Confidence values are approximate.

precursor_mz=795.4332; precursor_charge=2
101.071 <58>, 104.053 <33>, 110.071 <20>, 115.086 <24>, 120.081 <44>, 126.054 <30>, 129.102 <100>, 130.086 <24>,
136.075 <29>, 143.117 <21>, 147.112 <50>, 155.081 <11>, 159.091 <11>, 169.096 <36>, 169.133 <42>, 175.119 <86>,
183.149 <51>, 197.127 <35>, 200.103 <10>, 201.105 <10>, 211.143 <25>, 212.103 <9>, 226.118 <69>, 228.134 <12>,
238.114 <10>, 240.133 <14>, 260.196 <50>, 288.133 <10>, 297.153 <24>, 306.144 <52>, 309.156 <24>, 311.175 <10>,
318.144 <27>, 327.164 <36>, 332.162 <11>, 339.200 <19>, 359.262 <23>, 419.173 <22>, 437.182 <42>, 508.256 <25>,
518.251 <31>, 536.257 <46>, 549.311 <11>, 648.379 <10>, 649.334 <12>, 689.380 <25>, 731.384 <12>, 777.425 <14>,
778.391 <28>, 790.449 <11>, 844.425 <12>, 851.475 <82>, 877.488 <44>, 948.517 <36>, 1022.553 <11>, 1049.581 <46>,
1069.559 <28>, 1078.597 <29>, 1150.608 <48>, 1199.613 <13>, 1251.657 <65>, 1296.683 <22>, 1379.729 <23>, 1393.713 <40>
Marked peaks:
y1 175.119
y4 549.311
y5 648.379
y7 790.449
y8 877.488
y9 948.517
y10 1049.581
y11 1150.608
y12 1251.657
y13 1379.729
b2 211.143
b3 339.200
a2 183.149
internal PQT-18 309.156
internal PQT 327.164
Q immonium 101.071
F immonium 120.081
Possible sequences:
* LPQTTTASAAVVFQR 0.99
Molecular formula: C70H116N20O22
Bonds covered: 10 of 14
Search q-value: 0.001
From protein: Reverse transcriptase domain-containing protein (PCOR1329_LOCUS36581, A0ABN9T8C2)
Measured neutral mass: 1588.852 Da

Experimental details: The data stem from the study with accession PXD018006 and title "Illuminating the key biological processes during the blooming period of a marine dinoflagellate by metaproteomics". The sample under study is from Prorocentrum donghaiense. The peptides come from proteins digested with trypsin. Data were collected with HCD fragmentation on Q Exactive HF.